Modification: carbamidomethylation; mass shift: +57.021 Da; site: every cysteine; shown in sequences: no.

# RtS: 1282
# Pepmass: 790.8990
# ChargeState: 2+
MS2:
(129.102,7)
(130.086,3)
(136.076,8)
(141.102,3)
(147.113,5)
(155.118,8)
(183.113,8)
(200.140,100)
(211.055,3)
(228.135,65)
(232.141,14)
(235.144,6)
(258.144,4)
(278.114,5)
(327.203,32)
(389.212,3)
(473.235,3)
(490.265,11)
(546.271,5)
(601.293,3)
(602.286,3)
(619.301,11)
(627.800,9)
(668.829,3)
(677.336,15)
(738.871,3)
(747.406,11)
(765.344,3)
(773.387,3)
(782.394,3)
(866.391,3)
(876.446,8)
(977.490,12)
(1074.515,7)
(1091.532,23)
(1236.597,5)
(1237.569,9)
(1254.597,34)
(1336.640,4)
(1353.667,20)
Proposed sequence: NIVYNTEKETNQK
Posterior probability: 99%
Alternatives: none found
PTMs: none; Precursor mass error: -0.5 ppm; Matched intensity: 89%; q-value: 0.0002; Order not fixed by the main ion series: N1-I2, N11-Q12
Peak identities: 129.102 -> y1-H2O+, 130.086 -> y1-NH3+, 136.076 -> imm. Y, 147.113 -> y1+, 200.140 -> a2+, 228.135 -> b2+, 258.144 -> y2-NH3+, 278.114 -> YN internal, 327.203 -> b3+, 389.212 -> y3+, 473.235 -> b4-NH3+, 490.265 -> b4+, 546.271 -> b9++, 601.293 -> y5-H2O+, 602.286 -> y5-NH3+, 619.301 -> y5+, 627.800 -> y10++, 668.829 -> y11-NH3++, 677.336 -> y11++, 747.406 -> y6+, 782.394 -> precursor-NH3++, 876.446 -> y7+, 977.490 -> y8+, 1074.515 -> b9-NH3+, 1091.532 -> b9+, 1236.597 -> y10-H2O+, 1237.569 -> y10-NH3+, 1254.597 -> y10+, 1336.640 -> y11-NH3+, 1353.667 -> y11+

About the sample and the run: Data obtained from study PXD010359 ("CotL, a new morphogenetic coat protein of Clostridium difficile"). The sample was taken from Clostridioides difficile 630. Cleavage enzyme: trypsin. The mass spectrometer used was Q Exactive HF, with HCD as the fragmentation method.